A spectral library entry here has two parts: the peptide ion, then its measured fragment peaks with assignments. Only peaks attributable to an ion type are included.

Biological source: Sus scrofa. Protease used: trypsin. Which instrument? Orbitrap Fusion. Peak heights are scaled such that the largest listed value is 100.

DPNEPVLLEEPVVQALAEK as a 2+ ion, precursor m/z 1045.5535
1634.956 : 100% "y15",
1212.658 : 99% "y11",
954.575 : 97% "y9",
456.179 : 92% "b4",
1325.744 : 85% "y12",
1438.827 : 61% "y13",
1083.622 : 48% "y10",
817.983 : 31% "y15^2+",
327.136 : 27% "b3",
341.149 : 27% "int. PNE",
428.183 : 27% "a4",
878.475 : 22% "b8",
652.299 : 20% "b6",
197.131 : 18% "int. PV",
1136.573 : 16% "b10",
213.090 : 15% "b2",
212.105 : 12% "int. PN",
309.120 : 11% "b3-H2O",
169.135 : 10% "int. PV-CO"
Confidence: 99%